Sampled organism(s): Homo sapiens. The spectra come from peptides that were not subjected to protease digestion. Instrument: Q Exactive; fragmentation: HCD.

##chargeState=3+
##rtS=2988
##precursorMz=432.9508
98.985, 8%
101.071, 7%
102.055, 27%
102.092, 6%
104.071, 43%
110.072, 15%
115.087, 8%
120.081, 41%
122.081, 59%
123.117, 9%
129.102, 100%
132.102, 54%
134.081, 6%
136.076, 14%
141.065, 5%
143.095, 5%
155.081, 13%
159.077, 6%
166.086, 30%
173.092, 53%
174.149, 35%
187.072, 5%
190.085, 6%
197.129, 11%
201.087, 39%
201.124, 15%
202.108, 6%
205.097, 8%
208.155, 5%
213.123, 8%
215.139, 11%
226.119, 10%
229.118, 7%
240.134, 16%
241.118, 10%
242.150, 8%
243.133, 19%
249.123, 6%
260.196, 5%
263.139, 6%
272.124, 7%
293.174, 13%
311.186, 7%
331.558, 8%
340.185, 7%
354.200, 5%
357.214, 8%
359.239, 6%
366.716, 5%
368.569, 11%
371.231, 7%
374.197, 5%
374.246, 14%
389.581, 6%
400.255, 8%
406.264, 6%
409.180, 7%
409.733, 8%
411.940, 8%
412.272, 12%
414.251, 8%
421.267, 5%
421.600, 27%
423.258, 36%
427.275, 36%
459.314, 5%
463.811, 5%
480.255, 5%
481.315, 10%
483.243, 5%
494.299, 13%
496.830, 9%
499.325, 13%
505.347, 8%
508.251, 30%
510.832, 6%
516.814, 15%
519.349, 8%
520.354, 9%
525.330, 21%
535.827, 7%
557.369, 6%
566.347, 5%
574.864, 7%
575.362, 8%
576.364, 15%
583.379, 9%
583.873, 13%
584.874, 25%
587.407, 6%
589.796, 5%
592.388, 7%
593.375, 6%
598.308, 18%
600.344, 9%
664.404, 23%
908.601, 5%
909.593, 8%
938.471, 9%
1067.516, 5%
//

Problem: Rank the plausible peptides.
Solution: KEILLRKGVQL (firm, 99%)

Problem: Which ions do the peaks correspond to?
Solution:
101.071 → imm Q
102.055 → imm E
132.102 → y1
240.134 → b2-H2O
241.118 → b2-NH3
242.150 → y2-H2O
243.133 → y2-NH3
354.200 → b3-NH3
371.231 → b3
427.275 → p-NH3^3
463.811 → y8^2
510.832 → b9-NH3^2
519.349 → b9^2
520.354 → y9^2
574.864 → b10-NH3^2
575.362 → b10-NH3^2 M+1
576.364 → y10-NH3^2
583.379 → b10^2
584.874 → y10^2
909.593 → y8-NH3